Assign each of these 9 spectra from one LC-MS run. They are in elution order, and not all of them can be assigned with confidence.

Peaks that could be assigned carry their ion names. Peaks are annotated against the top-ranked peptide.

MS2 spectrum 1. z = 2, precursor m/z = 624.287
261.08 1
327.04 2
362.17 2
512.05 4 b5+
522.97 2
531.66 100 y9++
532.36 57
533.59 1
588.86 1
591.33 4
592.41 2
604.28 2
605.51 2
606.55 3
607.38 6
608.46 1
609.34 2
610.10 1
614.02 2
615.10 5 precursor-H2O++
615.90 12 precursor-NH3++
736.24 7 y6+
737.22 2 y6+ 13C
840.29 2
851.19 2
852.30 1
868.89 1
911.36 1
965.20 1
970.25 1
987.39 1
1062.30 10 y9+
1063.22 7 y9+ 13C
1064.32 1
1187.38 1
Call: ANPNDNPYTNK
Assignment confidence: 99%
PTMs: none
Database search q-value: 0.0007
Residues whose order the peaks leave open: A1-N2, P3-D5, N6-K11

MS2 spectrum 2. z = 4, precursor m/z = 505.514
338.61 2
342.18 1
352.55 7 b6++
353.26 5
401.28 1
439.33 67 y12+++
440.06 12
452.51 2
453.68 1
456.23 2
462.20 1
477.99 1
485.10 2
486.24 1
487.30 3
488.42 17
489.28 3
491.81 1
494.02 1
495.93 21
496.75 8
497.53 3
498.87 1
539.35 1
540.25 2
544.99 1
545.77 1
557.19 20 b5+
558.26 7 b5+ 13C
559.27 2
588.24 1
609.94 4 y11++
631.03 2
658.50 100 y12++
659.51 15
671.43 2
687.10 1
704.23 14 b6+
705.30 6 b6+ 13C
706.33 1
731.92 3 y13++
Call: KFPLAFPEDYHGKDVAGK
Assignment confidence: 90%
PTMs: none
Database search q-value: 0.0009
Protein match: Trigger factor (tig, A0A7X2HME6)
Protein positions: 222-239
Residues whose order the peaks leave open: K1-A5, E8-K18

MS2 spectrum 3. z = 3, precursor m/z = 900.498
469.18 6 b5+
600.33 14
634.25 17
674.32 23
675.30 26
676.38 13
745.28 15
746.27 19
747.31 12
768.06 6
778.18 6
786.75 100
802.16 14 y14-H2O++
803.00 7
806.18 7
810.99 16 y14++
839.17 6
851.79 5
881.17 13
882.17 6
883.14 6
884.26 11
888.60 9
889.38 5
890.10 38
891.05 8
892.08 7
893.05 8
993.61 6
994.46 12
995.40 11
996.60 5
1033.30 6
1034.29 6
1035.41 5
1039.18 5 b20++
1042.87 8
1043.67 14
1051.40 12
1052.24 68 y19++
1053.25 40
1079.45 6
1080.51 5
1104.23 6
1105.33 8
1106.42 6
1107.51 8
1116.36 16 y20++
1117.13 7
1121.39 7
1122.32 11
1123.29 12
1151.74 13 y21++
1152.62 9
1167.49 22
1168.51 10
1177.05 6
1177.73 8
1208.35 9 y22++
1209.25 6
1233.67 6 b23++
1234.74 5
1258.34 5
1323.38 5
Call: GQVLAKPGSIKPHTEFTGEVYILSK
Assignment confidence: 90%
PTMs: none
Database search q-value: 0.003
Protein match: Elongation factor Tu (tuf, A0A2N4TKI1)
Protein positions: 298-322
Residues whose order the peaks leave open: G1-V3, P7-K11, P12-V20, Y21-L23, S24-K25

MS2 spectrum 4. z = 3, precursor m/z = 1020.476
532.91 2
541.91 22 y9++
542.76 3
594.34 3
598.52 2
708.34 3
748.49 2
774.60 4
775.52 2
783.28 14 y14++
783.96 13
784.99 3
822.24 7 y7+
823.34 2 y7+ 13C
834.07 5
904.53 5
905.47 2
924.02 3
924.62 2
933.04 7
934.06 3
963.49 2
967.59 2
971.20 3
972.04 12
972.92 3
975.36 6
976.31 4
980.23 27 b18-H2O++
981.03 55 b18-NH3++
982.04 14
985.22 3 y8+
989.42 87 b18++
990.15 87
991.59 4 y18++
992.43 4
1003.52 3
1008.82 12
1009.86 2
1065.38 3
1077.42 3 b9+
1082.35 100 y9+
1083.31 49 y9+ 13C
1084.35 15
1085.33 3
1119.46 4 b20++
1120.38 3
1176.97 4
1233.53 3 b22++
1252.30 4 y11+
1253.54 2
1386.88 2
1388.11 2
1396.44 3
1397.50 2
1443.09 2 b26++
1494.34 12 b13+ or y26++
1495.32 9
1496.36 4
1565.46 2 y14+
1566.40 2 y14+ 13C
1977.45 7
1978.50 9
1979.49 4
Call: ATLSYYHLQSNDTPDTGIPYNNGTFNR
Assignment confidence: 90%
PTMs: none
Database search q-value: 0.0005
Residues whose order the peaks leave open: A1-Q9, S10-T13, P14-T16, G17-I18, G23-N26

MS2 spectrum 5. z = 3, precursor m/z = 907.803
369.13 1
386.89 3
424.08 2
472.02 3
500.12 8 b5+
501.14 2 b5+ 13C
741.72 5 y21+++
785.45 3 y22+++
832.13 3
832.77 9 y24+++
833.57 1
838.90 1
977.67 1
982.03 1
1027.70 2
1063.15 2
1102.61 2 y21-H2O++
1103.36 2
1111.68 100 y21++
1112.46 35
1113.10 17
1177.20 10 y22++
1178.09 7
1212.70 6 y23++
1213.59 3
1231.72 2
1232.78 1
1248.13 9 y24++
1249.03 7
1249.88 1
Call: ILAAMPATNYNGVIGNIAFDDKGDLK
Assignment confidence: 90%
PTMs: none
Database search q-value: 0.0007
Residues whose order the peaks leave open: P6-K26

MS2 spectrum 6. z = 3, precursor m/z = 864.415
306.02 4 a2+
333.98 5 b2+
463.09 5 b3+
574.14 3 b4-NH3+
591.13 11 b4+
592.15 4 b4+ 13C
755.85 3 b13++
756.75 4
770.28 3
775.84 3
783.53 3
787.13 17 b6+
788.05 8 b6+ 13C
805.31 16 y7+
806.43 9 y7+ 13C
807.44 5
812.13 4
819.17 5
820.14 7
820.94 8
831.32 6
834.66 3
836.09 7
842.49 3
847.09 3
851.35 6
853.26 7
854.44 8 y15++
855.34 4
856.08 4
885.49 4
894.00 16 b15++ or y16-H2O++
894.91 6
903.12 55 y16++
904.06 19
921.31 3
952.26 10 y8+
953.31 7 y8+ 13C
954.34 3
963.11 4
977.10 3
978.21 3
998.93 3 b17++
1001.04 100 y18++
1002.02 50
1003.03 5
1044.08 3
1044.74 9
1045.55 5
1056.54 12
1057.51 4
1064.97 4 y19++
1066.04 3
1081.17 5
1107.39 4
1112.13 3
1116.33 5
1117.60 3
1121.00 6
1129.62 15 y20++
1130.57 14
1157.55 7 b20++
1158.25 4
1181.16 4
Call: WFEQPVPPKGVNMEFPLSDDMK
Assignment confidence: 90%
PTMs: none
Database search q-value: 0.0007
Residues whose order the peaks leave open: W1-F2, P5-V6, P8-M13, P16-L17, S18-D20, M21-K22

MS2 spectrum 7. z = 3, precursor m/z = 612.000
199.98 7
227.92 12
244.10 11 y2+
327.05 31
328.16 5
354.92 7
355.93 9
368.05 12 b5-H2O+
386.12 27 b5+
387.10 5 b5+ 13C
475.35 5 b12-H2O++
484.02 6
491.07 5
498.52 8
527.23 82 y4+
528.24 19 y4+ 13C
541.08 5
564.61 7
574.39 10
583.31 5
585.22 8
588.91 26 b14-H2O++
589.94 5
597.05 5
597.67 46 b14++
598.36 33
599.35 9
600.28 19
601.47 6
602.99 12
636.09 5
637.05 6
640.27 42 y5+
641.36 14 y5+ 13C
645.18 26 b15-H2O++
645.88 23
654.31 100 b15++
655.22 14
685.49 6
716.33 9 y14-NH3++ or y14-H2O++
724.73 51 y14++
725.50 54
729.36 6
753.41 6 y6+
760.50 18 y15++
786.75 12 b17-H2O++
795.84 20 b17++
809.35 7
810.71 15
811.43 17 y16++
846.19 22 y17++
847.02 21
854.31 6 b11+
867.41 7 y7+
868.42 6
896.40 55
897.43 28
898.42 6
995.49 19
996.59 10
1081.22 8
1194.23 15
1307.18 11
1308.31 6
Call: AAATAPAGGGELNLLPWPK
Assignment confidence: 99%
PTMs: none
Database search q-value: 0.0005
Protein match: Acetyltransferase component of pyruvate dehydrogenase complex (aceF, A0A7X2HMK5)
Protein positions: 308-326
Residues whose order the peaks leave open: P6-E11, P16-W17, P18-K19

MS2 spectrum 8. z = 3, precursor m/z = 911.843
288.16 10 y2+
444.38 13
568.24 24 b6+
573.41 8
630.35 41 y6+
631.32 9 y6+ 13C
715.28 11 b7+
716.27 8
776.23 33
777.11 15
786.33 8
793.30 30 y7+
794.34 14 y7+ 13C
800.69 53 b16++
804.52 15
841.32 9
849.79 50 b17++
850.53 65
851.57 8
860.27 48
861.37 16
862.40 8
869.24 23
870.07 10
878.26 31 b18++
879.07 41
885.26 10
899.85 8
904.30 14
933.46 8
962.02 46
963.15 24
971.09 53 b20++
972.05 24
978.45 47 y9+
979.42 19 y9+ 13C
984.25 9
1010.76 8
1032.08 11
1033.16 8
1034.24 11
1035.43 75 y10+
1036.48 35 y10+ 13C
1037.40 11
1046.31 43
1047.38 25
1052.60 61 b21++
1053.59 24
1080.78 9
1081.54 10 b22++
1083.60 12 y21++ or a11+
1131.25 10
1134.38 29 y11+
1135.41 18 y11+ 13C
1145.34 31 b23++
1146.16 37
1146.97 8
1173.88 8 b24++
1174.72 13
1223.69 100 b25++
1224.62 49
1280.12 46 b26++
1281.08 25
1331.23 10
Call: AKGVLVFPSVLNAGFVVGGQYGEGVLR
Assignment confidence: 99%
PTMs: none
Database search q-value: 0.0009
Residues whose order the peaks leave open: A1-V6, P8-V16, G19-Q20

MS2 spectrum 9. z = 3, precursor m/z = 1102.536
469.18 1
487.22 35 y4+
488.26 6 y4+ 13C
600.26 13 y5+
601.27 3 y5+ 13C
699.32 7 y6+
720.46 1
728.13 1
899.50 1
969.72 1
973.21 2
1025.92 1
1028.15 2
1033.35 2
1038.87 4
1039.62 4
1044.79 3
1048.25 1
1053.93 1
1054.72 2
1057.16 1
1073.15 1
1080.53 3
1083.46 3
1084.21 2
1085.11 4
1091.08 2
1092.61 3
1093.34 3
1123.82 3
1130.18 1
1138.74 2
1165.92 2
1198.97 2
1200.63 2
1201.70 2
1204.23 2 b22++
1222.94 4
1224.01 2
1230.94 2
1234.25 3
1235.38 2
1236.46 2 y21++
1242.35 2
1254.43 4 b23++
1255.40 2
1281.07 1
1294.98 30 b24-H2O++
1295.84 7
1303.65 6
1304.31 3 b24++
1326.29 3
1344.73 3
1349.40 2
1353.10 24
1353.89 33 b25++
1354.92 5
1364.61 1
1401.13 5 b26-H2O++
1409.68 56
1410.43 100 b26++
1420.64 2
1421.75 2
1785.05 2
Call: LSGMTGTADTEAYEFQEIYGLETVVIPTNR
Assignment confidence: 60%
Other contenders: another sequence or form, 40%

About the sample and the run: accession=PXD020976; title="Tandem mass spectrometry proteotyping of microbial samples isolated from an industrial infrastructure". Microbial isolates from water of two industrial radionuclide storage pools were cultured and identified by tandem mass spectrometry proteotyping (phylopeptidomics). Each isolate proteome was analysed to determine its taxonomy, with no experimental comparison between conditions. Cell pellets lysed in LDS buffer with bead-beating, short SDS-PAGE migration, in-gel trypsin digestion, nanoLC C18 gradient, LTQ-Orbitrap XL MS/MS. The proteins were cleaved with trypsin. Low-resolution MS/MS; allow 0.5 m/z on fragment masses.